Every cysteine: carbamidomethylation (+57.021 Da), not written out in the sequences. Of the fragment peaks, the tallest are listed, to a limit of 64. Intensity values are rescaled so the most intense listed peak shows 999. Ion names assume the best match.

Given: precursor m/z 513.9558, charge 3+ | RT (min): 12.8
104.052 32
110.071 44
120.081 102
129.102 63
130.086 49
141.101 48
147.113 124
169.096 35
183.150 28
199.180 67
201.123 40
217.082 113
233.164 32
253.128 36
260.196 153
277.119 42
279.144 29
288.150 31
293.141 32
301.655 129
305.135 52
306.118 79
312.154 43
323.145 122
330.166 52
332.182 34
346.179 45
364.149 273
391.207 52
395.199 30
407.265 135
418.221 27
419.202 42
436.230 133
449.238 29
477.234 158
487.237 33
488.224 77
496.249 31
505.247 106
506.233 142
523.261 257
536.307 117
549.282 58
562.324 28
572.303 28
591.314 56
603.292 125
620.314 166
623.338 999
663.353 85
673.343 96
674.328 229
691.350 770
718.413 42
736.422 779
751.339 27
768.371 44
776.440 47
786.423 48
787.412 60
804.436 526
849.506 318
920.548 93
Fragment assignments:
147.11: y1 +K
260.20: y2 +L
407.27: y3 +F
536.31: y4 +E
623.34: y5 +S
736.42: y6 +L
849.51: y7 +L
920.55: y8 +A
323.15: b3 +QGH
436.23: b4 +I
523.26: b5 +S
620.31: b6 +P
691.35: b7 +A
346.18: b7++
804.44: b8 +L
129.10: y1-H2O
130.09: y1-NH3
718.41: y6-H2O
305.14: b3-H2O
306.12: b3-NH3
418.22: b4-H2O
419.20: b4-NH3
505.25: b5-H2O
506.23: b5-NH3
253.13: b5-H2O++
603.29: b6-NH3
301.66: b6-H2O++
673.34: b7-H2O
674.33: b7-NH3
786.42: b8-H2O
787.41: b8-NH3
663.35: a7
776.44: a8
141.10: int. PA-CO
169.10: int. PA
201.12: int. IS
217.08: int. SE
277.12: int. EF
312.15: int. LSE-H2O
330.17: int. LSE
364.15: int. SEF
477.23: int. LSEF
110.07: imm. H
120.08: imm. F
Best hit: QGHISPALLSEFLK
Confidence: 99%
Elemental formula: C71H114N18O20
Error: -0.1 ppm
Bond coverage: 11 of 13
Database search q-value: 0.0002
Residues the ladder does not order: Q1-H3

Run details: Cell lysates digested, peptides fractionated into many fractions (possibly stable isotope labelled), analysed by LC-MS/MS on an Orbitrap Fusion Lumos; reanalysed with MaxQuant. Sample details: material: cells. Protease for the digest: trypsin. Analysis was carried out on Orbitrap Fusion Lumos.